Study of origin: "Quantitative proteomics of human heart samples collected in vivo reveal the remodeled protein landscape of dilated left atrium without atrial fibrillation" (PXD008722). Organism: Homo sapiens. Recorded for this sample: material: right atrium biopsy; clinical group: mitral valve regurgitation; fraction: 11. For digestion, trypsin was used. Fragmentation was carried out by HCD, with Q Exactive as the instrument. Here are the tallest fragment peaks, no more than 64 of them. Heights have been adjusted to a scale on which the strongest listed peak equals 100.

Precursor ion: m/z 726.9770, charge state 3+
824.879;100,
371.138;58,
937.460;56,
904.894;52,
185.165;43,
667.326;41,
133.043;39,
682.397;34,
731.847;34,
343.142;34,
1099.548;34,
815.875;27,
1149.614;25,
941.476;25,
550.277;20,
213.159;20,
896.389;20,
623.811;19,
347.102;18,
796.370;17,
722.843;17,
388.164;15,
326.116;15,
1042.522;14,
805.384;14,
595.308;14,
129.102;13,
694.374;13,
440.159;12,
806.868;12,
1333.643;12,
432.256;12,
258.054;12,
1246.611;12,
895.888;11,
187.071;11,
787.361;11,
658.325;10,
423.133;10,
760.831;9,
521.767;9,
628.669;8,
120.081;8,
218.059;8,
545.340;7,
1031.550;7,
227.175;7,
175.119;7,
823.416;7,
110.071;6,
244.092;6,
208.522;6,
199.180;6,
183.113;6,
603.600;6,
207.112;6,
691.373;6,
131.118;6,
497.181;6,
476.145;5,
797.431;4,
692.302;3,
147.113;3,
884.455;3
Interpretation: C[+57.0215]N[-17.0265]LC[+57.0215]GEESFGTGSDHLREK (prob. 75%)
Measured neutral mass: 2177.909 Da
Peak identities: imm H at 110.071 | imm F at 120.081 | y1-H2O at 129.102 | a1 at 133.043 | y1 at 147.113 | int. GE at 187.071 | int. C[+57.0215]G at 218.059 | b2 at 258.054 | a3 at 343.142 | int. C[+57.0215]GE at 347.102 | b3 at 371.138 | y3 at 432.256 | int. C[+57.0215]GEE at 476.145 | y9 2+ at 521.767 | y4 at 545.340 | y10 2+ at 550.277 | y16 3+ at 603.600 | y11 2+ at 623.811 | y12-H2O 2+ at 658.325 | y12 2+ at 667.326 | y5 at 682.397 | y13-H2O 2+ at 722.843 | y13 2+ at 731.847 | y14-H2O 2+ at 787.361 | y14 2+ at 796.370 | y6 at 797.431 | y15-H2O 2+ at 815.875 | y15 2+ at 824.879 | y7 at 884.455 | y16-H2O 2+ at 895.888 | y16-NH3 2+ at 896.389 | y16 2+ at 904.894 | y8 at 941.476 | y9 at 1042.522 | y10 at 1099.548 | y11 at 1246.611 | y12 at 1333.643